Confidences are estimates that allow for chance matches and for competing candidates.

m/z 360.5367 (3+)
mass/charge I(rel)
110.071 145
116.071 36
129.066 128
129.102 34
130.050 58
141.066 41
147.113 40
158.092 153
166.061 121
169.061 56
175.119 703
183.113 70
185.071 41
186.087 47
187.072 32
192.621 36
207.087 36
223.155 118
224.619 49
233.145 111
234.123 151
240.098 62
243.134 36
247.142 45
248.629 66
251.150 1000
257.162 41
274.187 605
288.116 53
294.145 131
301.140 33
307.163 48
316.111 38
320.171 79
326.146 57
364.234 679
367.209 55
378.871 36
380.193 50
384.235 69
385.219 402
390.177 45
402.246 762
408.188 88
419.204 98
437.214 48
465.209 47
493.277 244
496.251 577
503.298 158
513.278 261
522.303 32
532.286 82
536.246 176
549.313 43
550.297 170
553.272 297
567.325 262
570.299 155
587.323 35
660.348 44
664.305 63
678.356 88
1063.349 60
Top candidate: LHLEGQQVR (confident)
PTMs: none
Elemental formula: C46H78N16O14
Precursor mass error: -0.1 ppm
Source protein: Unconventional myosin-XVIIIa (MYO18A, Q92614)
Stretches of unproven order: L1-H2
Labelled peaks:
110.071: immonium H
158.092: y1-NH3
169.061: int(EG-H2O)
175.119: y1
186.087: int(GQ)
187.072: int(EG)
223.155: a2
243.134: int(LE)
247.142: b4++
251.150: b2
257.162: y2-NH3
274.187: y2
364.234: b3
380.193: int(HLE)
384.235: y3-H2O
385.219: y3-NH3
402.246: y3
437.214: int(HLEG)
493.277: b4
513.278: y4-NH3
522.303: a5
532.286: b5-H2O
550.297: b5
570.299: y5-NH3
587.323: y5
660.348: b6-H2O
678.356: b6

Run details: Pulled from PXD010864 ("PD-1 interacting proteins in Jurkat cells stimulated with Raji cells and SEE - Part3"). Material from Homo sapiens was analysed. Recorded for this sample: strain: Jurkat T cells with Raji B cells; material: cell lysate; extract: Strep-Tactin affinity purification of PD-1 complexes. The protein sample was treated with trypsin for digestion. Data acquired on Orbitrap Fusion Lumos. Peaks come from MaxQuant's processed lists, in which most multiply charged fragments are given as 1+.